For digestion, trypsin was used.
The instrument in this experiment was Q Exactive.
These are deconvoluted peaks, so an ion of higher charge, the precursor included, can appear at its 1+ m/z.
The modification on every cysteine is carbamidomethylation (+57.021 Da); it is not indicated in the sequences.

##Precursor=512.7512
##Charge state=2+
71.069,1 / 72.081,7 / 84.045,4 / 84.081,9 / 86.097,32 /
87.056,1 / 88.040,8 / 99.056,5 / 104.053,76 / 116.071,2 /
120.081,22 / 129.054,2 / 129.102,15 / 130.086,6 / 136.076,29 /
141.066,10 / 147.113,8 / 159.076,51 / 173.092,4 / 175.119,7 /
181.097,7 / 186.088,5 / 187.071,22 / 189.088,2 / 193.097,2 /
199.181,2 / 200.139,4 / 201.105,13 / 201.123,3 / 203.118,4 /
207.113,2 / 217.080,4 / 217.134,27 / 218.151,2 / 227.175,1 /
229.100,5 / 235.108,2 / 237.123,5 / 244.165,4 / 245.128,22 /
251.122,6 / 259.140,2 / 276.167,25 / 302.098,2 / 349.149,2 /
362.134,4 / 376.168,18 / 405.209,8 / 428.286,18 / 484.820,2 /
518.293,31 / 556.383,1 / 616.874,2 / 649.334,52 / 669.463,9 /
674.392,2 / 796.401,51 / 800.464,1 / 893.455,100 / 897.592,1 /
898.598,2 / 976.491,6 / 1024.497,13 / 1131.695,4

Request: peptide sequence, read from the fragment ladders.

Precursor m/z = 512.7512, charge = 2+, neutral mass = 1023.488 Da.

Starting from water plus a proton (19.018), the y series reads from the C-terminus:
y1 175.119: +156.101 = R
y2 276.167: +101.048 = T
y3 405.209: +129.042 = E
y4 518.293: +113.084 = L/I
y5 649.334: +131.041 = M
y6 796.401: +147.067 = F
y7 893.455: +97.054 = P
Remainder from the last y ion to MH+: 131.04 = M

The b ions, taken from the N-terminus, build up from a proton (1.007):
b2 229.100: +228.093 = a gap consistent with D + L/I, or E + V, or M + P, or N + N
b3 376.168: +147.068 = F

The peptide comes out as MPFMLETR, calculated mass 1023.488 Da. The ladders do not distinguish L from I.

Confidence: confident
Fragment ions: 175.119 y1, 276.167 y2, 405.209 y3, 518.293 y4, 649.334 y5, 796.401 y6, 893.455 y7, 229.100 b2, 376.168 b3, 259.140 y2-NH3, 201.105 a2, 1024.497 precursor, 217.134 internal PF-CO, 245.128 internal PF, 84.045 Imm-E-H2O, 86.097 Imm-L/I, 104.053 Imm-M, 120.081 Imm-F